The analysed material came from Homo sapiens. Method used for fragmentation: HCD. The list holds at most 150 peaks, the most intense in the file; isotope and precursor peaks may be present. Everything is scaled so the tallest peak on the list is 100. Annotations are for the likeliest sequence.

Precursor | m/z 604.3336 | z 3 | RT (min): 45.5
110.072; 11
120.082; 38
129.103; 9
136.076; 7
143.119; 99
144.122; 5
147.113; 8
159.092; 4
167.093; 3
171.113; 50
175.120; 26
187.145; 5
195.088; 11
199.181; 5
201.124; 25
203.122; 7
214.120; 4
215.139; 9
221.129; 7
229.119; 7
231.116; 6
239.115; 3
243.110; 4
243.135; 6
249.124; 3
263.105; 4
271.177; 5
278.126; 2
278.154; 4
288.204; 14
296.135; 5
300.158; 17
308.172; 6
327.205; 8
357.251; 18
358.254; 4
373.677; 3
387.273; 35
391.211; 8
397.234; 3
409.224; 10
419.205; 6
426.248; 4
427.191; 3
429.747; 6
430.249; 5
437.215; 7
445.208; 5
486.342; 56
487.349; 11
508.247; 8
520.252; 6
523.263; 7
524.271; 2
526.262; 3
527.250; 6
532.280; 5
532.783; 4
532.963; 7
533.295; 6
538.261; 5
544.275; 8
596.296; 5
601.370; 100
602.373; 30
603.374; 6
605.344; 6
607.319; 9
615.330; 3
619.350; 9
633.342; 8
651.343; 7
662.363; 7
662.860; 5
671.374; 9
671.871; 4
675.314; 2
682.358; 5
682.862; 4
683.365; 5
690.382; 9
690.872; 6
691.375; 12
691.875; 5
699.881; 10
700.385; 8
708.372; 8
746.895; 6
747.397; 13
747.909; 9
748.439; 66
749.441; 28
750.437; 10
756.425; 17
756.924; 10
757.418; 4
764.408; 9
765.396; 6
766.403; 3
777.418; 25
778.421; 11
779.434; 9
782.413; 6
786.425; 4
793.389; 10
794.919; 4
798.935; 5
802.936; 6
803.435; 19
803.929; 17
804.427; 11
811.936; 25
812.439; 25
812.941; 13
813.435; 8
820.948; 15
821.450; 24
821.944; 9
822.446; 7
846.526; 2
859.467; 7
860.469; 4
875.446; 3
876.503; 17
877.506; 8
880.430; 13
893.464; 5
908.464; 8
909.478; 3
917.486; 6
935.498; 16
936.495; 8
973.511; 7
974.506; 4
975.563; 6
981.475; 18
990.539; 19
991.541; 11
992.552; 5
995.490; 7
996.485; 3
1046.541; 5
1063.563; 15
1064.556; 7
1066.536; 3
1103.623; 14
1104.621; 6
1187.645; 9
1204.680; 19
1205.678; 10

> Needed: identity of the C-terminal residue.
Arginine, i.e. R.

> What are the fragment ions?
175.120	y1
288.204	y2
387.273	y3
486.342	y4
601.370	y5
748.439	y6
876.503	y7
990.539	y8
1103.623	y9
1204.680	y10
671.374	y11^2
699.881	y12^2
756.425	y13^2
820.948	y14^2
171.113	b2
300.158	b3
607.319	b6
708.372	b7
821.450	b8
935.498	b9
1063.563	b10
532.280	b10^2
271.177	y2-NH3
859.467	y7-NH3
429.747	y7-H2O^2
973.511	y8-NH3
1187.645	y10-NH3
662.363	y11-H2O^2
690.872	y12-H2O^2
691.375	y12-NH3^2
747.909	y13-NH3^2
811.936	y14-H2O^2
803.435	b8-H2O
917.486	b9-H2O
1046.541	b10-NH3
143.119	a2
167.093	GH-CO internal
187.145	TL-CO internal
195.088	GH internal
215.139	TL internal
239.115	HT internal
243.110	NQ internal
243.135	LE internal
263.105	FD internal
278.126	GHT-H2O internal
296.135	GHT internal
308.172	LGH internal
409.224	LGHT internal
437.215	ELGH internal
110.072	H immonium
120.082	F immonium
144.122	a2 iso1
430.249	y7-H2O^2 iso1
487.349	y4 iso1
532.783	b10^2 iso1
602.373	y5 iso1
603.374	y5 iso2
662.860	y11-H2O^2 iso1
671.871	y11^2 iso1
691.875	y12-NH3^2 iso1
700.385	y12^2 iso1
749.441	y6 iso1
750.437	y6 iso2
756.924	y13^2 iso1
812.439	y14-H2O^2 iso1
812.941	y14-H2O^2 iso2
822.446	b8 iso1
860.469	y7-NH3 iso1
877.506	y7 iso1
936.495	b9 iso1
974.506	y8-NH3 iso1
991.541	y8 iso1
992.552	y8 iso2
1104.621	y9 iso1
1205.678	y10 iso1

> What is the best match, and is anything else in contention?
GLELGHTLNQFDVVIR
Probability: 0.99